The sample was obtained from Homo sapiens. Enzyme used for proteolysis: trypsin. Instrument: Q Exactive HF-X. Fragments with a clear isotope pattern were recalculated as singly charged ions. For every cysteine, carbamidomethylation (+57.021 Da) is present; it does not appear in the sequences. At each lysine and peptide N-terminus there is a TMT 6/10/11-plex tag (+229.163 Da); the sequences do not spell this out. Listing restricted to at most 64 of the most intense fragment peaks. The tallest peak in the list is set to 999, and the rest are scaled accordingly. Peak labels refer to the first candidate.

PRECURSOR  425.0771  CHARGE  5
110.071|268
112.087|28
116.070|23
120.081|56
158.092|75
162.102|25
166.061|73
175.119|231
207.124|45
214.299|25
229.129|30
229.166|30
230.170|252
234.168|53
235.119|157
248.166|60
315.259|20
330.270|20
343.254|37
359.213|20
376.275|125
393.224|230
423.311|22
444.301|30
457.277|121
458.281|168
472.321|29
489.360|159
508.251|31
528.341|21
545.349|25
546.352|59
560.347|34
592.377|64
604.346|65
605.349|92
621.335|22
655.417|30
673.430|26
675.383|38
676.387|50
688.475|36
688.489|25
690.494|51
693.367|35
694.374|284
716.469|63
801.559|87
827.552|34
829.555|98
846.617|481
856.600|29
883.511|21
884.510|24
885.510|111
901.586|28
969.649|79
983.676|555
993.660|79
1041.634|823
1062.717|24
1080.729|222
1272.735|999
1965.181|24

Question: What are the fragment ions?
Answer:
m/z 376.275: y1 +K
m/z 489.360: y2 +L
m/z 846.617: y3 +K
m/z 983.676: y4 +H
m/z 1080.729: y5 +P
m/z 359.213: b1 +E
m/z 716.469: b2 +K
m/z 829.555: b3 +I
m/z 1041.634: b5 +PD
m/z 688.475: a2
m/z 801.559: a3
m/z 207.124: int(PH-CO)
m/z 235.119: int(PH)
m/z 592.377: int(PHK)
m/z 110.071: imm. H
m/z 230.170: whole tag

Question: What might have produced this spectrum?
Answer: EKIPDPHKLK
P(correct): 0.99

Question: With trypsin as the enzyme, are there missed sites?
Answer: 2 in total, after K2 and K8.

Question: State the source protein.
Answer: Oxaloacetate tautomerase FAHD1, mitochondrial (FAHD1, Q6P587), residues 135 to 144.

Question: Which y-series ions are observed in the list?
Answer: y1, y2, y3, y4 and y5.